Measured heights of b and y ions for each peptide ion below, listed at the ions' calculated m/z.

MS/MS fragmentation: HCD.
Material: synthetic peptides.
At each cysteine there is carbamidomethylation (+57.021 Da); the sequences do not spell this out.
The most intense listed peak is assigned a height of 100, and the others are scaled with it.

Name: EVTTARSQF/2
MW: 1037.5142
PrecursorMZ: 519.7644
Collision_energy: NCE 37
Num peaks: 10
166.086 18 y1
229.118 11 b2
294.145 5 y2
381.177 1 y3
537.278 12 y4
608.315 35 y5
709.363 43 y6
810.410 100 y7
873.442 3 b8
909.479 3 y8

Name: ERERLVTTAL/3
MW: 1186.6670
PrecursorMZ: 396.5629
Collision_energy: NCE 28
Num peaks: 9
132.102 82 y1
203.139 10 y2
286.151 5 b2
342.693 3 b5²⁺
392.227 7 b6²⁺
442.751 12 b7²⁺
493.275 92 b8²⁺
528.793 100 b9²⁺
985.543 3 b8

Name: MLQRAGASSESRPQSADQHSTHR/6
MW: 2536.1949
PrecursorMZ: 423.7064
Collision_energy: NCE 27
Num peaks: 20
175.119 22 y1
245.132 18 b2
312.178 9 y2
319.162 31 y5²⁺
364.697 9 b7²⁺
383.191 23 y6²⁺
408.213 12 b8²⁺
413.226 19 y3
421.866 10 y11³⁺
440.705 42 y7²⁺
473.899 11 y12³⁺
500.258 47 y4
502.910 100 y13³⁺
519.739 26 y9²⁺
545.924 39 y14³⁺
574.935 41 y15³⁺
603.946 12 y16³⁺
637.316 14 y5
657.350 10 b6
728.387 17 b7

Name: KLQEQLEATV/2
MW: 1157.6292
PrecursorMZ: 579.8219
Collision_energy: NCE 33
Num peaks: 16
118.086 41 y1
219.134 100 y2
242.186 7 b2
290.171 7 y3
314.177 15 b5²⁺
370.245 20 b3
370.719 6 b6²⁺
419.214 2 y4
435.240 6 b7²⁺
470.759 2 b8²⁺
521.282 7 b9²⁺
627.346 48 b5
740.430 61 b6
869.473 77 b7
940.510 70 b8
1041.557 12 b9

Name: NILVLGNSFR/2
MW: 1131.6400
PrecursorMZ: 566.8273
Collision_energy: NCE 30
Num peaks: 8
175.119 7 y1
228.134 60 b2
341.218 39 b3
440.287 12 b4
580.284 39 y5
693.368 72 y6
792.436 59 y7
905.520 100 y8

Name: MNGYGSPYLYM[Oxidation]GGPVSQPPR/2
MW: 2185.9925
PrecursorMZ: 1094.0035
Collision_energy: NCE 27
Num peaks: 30
175.119 7 y1
246.091 4 b2
272.172 6 y2
303.112 9 b3
369.224 100 y3
466.175 4 b4
497.283 10 y4
523.197 3 b5
584.315 26 y5
610.229 5 b6
780.436 17 y7
789.393 70 y14²⁺
832.909 9 y15²⁺
837.458 9 y8
861.419 5 y16²⁺
870.345 7 b8
894.479 41 y9
942.951 5 y17²⁺
971.462 13 y18²⁺
983.429 4 b9
1028.483 3 y19²⁺
1041.515 37 y10
1146.492 6 b10
1204.578 53 y11
1317.662 30 y12
1480.725 5 y13
1577.778 65 y14
1664.810 6 y15
1721.832 15 y16
1818.783 6 b17

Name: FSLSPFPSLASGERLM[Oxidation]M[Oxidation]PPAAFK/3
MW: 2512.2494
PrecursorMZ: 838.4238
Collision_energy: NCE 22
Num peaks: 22
147.113 2 y1
183.113 1 y3²⁺
235.108 14 b2
294.181 1 y2
348.192 7 b3
365.218 1 y3
435.224 34 b4
532.277 2 b5
630.361 1 y6
679.345 5 b6
733.860 2 y13²⁺
769.379 5 y14²⁺
777.396 1 y7
825.921 2 y15²⁺
869.437 2 y16²⁺
917.963 26 y17²⁺
991.497 7 y18²⁺
1040.024 100 y19²⁺
1083.540 24 y20²⁺
1140.082 10 y21²⁺
1183.598 2 y22²⁺
1184.079 4 b22²⁺

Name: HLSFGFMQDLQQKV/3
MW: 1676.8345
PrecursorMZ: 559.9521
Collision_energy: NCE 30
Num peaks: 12
118.086 22 y1
246.181 12 y2
251.150 15 b2
502.298 7 y4
542.272 37 b5
615.382 13 y5
689.341 100 b6
730.409 30 y6
820.381 22 b7
858.468 21 y7
1063.467 12 b9
1304.609 6 b11

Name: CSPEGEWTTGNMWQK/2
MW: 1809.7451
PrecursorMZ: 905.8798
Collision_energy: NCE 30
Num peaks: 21
147.113 10 y1
248.070 28 b2
275.171 13 y2
345.123 5 b3
461.251 19 y3
474.165 3 b4
531.187 3 b5
592.291 13 y4
660.229 13 b6
706.334 8 y5
763.356 31 y6
782.348 100 y13²⁺
825.865 5 y14²⁺
846.309 2 b7
864.403 38 y7
965.451 55 y8
1151.530 44 y9
1280.573 6 y10
1337.594 32 y11
1466.637 11 y12
1563.690 21 y13

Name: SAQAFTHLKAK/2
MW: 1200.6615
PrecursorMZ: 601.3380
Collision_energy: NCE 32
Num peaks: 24
147.113 27 y1
159.076 46 b2
218.150 46 y2
287.135 50 b3
298.698 1 y5²⁺
346.245 33 y3
349.221 3 y6²⁺
358.172 36 b4
422.756 5 y7²⁺
458.274 8 y8²⁺
459.329 28 y4
522.303 27 y9²⁺
528.285 4 b10²⁺
557.822 18 y10²⁺
596.388 32 y5
606.288 4 b6
697.436 52 y6
743.347 12 b7
844.504 74 y7
856.431 17 b8
915.541 100 y8
984.526 12 b9
1043.600 19 y9
1055.563 8 b10

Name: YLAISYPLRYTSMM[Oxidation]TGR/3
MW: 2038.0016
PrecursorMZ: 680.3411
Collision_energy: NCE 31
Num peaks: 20
175.119 2 y1
232.140 1 y2
277.155 46 b2
333.188 1 y3
348.192 24 b3
461.276 1 b4
480.223 1 y4
548.308 1 b5
559.758 1 y9²⁺
611.264 1 y5
616.300 1 y10²⁺
664.826 15 y11²⁺
698.296 1 y6
746.358 13 y12²⁺
789.874 55 y13²⁺
799.344 1 y7
846.416 33 y14²⁺
881.934 100 y15²⁺
938.476 10 y16²⁺
962.407 1 y8